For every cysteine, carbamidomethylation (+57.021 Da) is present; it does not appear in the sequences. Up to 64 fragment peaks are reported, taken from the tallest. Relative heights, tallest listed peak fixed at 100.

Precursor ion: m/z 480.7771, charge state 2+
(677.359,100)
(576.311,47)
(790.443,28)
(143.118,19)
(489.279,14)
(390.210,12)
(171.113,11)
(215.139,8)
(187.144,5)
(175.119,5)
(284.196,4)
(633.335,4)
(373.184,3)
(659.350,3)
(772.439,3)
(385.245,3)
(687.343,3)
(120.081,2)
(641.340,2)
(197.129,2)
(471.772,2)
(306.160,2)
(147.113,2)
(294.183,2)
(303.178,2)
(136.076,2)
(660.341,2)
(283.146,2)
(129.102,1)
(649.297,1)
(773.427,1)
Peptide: GLITSVSQR, confident, 99%
Modifications: none; Formula: C40H73N13O14; Precursor error: -0.4 ppm; Backbone bonds with an ion: 7 of 8
Labelled peaks: 175.119 y1; 303.178 y2; 390.210 y3; 489.279 y4; 576.311 y5; 677.359 y6; 790.443 y7; 171.113 b2; 284.196 b3; 385.245 b4; 373.184 y3-NH3; 659.350 y6-H2O; 772.439 y7-H2O; 143.118 a2; 471.772 parent-H2O++; 187.144 internal IT-CO; 197.129 internal IT-H2O; 215.139 internal IT

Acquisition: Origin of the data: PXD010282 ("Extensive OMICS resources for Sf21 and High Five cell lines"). The study covers Spodoptera frugiperda and Trichoplusia ni. Sample conditions: strain: High Five; material: cells; extract: tryptic peptides, high pH reversed-phase prefractionated; method: MaxQuant Andromeda peak list, HCD FTMS. The digestion used trypsin. These are deconvoluted peaks, so an ion of higher charge, the precursor included, can appear at its 1+ m/z.